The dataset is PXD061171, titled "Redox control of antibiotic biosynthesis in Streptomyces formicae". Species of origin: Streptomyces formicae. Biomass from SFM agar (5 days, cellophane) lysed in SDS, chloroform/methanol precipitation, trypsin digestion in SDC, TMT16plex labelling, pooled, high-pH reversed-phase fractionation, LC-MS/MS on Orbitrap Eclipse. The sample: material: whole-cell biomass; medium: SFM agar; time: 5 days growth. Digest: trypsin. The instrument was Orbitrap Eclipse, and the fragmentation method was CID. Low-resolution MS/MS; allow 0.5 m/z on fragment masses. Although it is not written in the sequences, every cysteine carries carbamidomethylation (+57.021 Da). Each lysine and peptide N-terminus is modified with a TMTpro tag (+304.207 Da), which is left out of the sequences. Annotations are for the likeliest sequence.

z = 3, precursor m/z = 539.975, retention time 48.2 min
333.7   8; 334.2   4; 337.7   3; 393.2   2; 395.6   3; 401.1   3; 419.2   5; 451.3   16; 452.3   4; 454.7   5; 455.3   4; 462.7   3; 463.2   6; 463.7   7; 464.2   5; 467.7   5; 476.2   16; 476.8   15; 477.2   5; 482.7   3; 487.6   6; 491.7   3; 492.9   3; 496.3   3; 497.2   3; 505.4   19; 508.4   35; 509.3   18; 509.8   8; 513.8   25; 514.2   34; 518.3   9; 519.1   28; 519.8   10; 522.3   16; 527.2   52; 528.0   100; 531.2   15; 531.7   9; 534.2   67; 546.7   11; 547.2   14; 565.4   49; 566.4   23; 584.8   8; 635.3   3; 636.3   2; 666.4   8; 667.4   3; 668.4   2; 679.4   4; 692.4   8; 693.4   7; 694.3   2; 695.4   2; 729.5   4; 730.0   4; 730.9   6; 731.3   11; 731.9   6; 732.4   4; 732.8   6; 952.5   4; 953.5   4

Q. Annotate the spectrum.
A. 451.3: y1, 508.4: y2, 565.4: y3, 666.4: y4, 333.7: y4^2+, 463.7: y6^2+, 635.3: b4, 692.4: b5, 952.5: b7, 476.8: b7^2+, 527.2: b8^2+, 584.8: b10^2+, 518.3: b8-H2O^2+, 546.7: b9-H2O^2+, 534.2: precursor-H2O^3+, 452.3: y1 isotope, 566.4: y3 isotope, 667.4: y4 isotope

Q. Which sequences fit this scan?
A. TAASGPYTGGK (high)